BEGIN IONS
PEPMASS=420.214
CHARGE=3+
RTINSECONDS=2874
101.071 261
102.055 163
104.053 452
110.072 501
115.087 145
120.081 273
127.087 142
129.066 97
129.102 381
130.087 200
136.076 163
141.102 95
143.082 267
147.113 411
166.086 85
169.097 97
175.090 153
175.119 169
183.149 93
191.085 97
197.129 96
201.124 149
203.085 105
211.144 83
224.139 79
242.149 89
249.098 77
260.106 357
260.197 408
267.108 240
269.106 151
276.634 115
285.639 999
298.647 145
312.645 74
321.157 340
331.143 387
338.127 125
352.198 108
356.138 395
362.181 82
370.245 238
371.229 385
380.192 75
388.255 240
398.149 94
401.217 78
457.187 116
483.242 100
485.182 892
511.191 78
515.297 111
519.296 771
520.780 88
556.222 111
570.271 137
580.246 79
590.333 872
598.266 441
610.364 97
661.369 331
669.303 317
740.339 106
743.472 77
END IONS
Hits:
1) SMHEIAAMQLK - 0.99
Mods: none
Calculated mass: 1257.6210 Da
Bond coverage: 9 of 10
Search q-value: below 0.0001
Neutral mass: 1257.620 Da
Residues the ladder does not order: S1-M2
Peak annotations: 485.182 [b4], 590.333 [y5], 519.296 [y4], 110.072 [Imm-H], 104.053 [Imm-M], 598.266 [b5], 147.113 [y1], 260.197 [y2], 356.138 [b3], 331.143 [internal AMQ], 371.229 [y3-NH3], 129.102 [y1-H2O], 260.106 [internal MQ], 661.369 [y6], 669.303 [b6], 143.082 [internal AA], 101.071 [Imm-Q], 388.255 [y3], 267.108 [internal HE], 370.245 [y3-H2O], 130.087 [y1-NH3], 102.055 [Imm-E], 175.090 [internal AM-CO], 269.106 [internal MH], 115.087 [internal AA-CO], 570.271 [a5], 338.127 [b3-H2O], 457.187 [a4], 740.339 [b7], 203.085 [internal AM], 191.085 [a2], 398.149 [internal MHE], 242.149 [internal QL], 520.780 [y9++], 362.181 [internal HEI-H2O], 249.098 [internal HE-H2O], 380.192 [internal HEI]

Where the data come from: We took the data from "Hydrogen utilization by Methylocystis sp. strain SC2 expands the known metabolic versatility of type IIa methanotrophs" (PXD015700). Species sampled: Methylocystis hydrogenophila. Sample details: strain: SC2; material: cells. The digestion used trypsin. Measurements were performed with Q Exactive as the instrument.